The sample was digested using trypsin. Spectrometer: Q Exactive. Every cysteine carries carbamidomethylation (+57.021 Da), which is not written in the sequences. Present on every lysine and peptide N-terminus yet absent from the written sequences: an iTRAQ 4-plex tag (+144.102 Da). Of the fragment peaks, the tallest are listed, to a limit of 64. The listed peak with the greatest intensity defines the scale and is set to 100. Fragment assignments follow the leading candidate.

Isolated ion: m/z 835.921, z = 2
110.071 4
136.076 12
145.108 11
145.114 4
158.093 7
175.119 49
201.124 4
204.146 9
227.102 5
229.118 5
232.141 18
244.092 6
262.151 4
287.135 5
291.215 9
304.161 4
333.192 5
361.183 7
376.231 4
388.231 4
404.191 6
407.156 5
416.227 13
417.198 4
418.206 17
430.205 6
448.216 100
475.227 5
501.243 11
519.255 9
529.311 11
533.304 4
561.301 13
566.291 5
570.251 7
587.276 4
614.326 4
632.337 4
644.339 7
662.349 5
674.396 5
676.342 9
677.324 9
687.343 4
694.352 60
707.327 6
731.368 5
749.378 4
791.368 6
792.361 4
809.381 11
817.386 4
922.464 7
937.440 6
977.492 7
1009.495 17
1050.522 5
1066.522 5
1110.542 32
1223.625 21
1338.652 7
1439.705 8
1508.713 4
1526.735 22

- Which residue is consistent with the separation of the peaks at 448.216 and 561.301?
  The gap comes to 113.085. The residue that fits is leucine or isoleucine (L/I), residue mass 113.084.

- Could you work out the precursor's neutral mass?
  1669.827 Da, where the mass equals 2 times (m/z − 1.00728).

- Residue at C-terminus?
  R (arginine).

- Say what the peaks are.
  175.119 y1 +R
304.161 y2 +E
566.291 y4 +YV
694.352 y5 +Q
809.381 y6 +D
922.464 y7 +L
1009.495 y8 +S
1110.542 y9 +T
1223.625 y10 +I
1338.652 y11 +D
1439.705 y12 +T
232.141 b1 +S
333.192 b2 +T
448.216 b3 +D
561.301 b4 +I
662.349 b5 +T
749.378 b6 +S
977.492 b8 +LD
158.093 y1-NH3
287.135 y2-NH3
676.342 y5-H2O
677.324 y5-NH3
791.368 y6-H2O
792.361 y6-NH3
430.205 b3-H2O
644.339 b5-H2O
731.368 b6-H2O
204.146 a1
533.304 a4
201.124 internal SL
229.118 internal DI
244.092 internal DQ
407.156 internal DQY
417.198 internal DITS
136.076 Imm-Y
145.108 cleaved tag

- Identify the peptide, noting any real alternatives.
  STDITSLDQYVER
ID confidence: 0.99

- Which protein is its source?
  Endoplasmin (Hsp90b1, P08113), residues 518 to 530.

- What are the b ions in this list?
  b1, b2, b3, b4, b5, b6 and b8.

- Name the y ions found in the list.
  y1, y2, y4, y5, y6, y7, y8, y9, y10, y11 and y12.

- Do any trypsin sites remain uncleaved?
  No site was missed.